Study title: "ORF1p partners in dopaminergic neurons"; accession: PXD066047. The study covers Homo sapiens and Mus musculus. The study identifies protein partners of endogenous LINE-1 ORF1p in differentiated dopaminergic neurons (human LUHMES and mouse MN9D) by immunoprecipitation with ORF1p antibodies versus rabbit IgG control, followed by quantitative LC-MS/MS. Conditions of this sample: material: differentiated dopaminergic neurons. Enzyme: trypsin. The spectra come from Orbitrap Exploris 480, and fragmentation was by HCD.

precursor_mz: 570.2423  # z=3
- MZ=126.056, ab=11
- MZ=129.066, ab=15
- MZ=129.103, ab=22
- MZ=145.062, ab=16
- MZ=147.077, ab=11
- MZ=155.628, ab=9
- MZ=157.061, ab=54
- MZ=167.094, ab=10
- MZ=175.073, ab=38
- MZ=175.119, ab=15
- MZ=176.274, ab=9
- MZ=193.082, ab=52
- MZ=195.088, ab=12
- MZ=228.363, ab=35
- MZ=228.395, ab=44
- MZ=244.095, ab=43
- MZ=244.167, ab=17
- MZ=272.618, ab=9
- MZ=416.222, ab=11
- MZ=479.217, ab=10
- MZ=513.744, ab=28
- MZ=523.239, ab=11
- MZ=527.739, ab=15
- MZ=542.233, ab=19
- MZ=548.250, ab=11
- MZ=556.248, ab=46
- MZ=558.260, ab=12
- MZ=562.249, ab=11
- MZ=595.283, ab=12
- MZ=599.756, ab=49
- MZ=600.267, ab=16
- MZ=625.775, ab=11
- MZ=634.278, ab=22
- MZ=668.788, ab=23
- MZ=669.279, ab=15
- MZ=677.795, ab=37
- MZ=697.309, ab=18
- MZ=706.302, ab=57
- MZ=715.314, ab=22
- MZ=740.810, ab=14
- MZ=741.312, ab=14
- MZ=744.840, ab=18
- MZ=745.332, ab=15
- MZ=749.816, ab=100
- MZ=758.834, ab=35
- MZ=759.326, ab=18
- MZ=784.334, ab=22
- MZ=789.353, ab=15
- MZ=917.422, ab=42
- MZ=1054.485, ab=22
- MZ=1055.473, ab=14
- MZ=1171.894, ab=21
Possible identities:
- SGQSSRGEQHGSSSGSSS (probable, 90%)
Mods: none; Molecular formula: C62H101N25O32; Theoretical neutral mass: 1707.7044 Da; Precursor mass error: +0.4 ppm; Bond coverage: 8 of 17; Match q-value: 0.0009; Observed mass: 1707.705 Da; Order not fixed by the main ion series: S1-G2, Q3-E8, S13-G15
Fragment matches:
- MZ=126.056, ab=11, annotation=?
- MZ=129.066, ab=15, annotation=?
- MZ=129.103, ab=22, annotation=?
- MZ=145.062, ab=16, annotation=b_2
- MZ=147.077, ab=11, annotation=?
- MZ=155.628, ab=9, annotation=?
- MZ=157.061, ab=54, annotation=?
- MZ=167.094, ab=10, annotation=internal-HG-CO
- MZ=175.073, ab=38, annotation=y_2-H2O
- MZ=175.119, ab=15, annotation=?
- MZ=176.274, ab=9, annotation=?
- MZ=193.082, ab=52, annotation=y_2
- MZ=195.088, ab=12, annotation=internal-HG
- MZ=228.363, ab=35, annotation=?
- MZ=228.395, ab=44, annotation=?
- MZ=244.095, ab=43, annotation=?
- MZ=244.167, ab=17, annotation=?
- MZ=272.618, ab=9, annotation=?
- MZ=416.222, ab=11, annotation=?
- MZ=479.217, ab=10, annotation=?
- MZ=513.744, ab=28, annotation=?
- MZ=523.239, ab=11, annotation=?
- MZ=527.739, ab=15, annotation=b_10²⁺
- MZ=542.233, ab=19, annotation=?
- MZ=548.250, ab=11, annotation=?
- MZ=556.248, ab=46, annotation=b_11²⁺
- MZ=558.260, ab=12, annotation=?
- MZ=562.249, ab=11, annotation=?
- MZ=595.283, ab=12, annotation=?
- MZ=599.756, ab=49, annotation=b_12²⁺
- MZ=600.267, ab=16, annotation=?
- MZ=625.775, ab=11, annotation=?
- MZ=634.278, ab=22, annotation=b_13-H2O²⁺
- MZ=668.788, ab=23, annotation=?
- MZ=669.279, ab=15, annotation=?
- MZ=677.795, ab=37, annotation=b_14-H2O²⁺
- MZ=697.309, ab=18, annotation=?
- MZ=706.302, ab=57, annotation=b_15-H2O²⁺
- MZ=715.314, ab=22, annotation=b_15²⁺
- MZ=740.810, ab=14, annotation=?
- MZ=741.312, ab=14, annotation=?
- MZ=744.840, ab=18, annotation=?
- MZ=745.332, ab=15, annotation=?
- MZ=749.816, ab=100, annotation=b_16-H2O²⁺
- MZ=758.834, ab=35, annotation=b_16²⁺
- MZ=759.326, ab=18, annotation=?
- MZ=784.334, ab=22, annotation=?
- MZ=789.353, ab=15, annotation=b_8
- MZ=917.422, ab=42, annotation=b_9
- MZ=1054.485, ab=22, annotation=b_10
- MZ=1055.473, ab=14, annotation=?
- MZ=1171.894, ab=21, annotation=?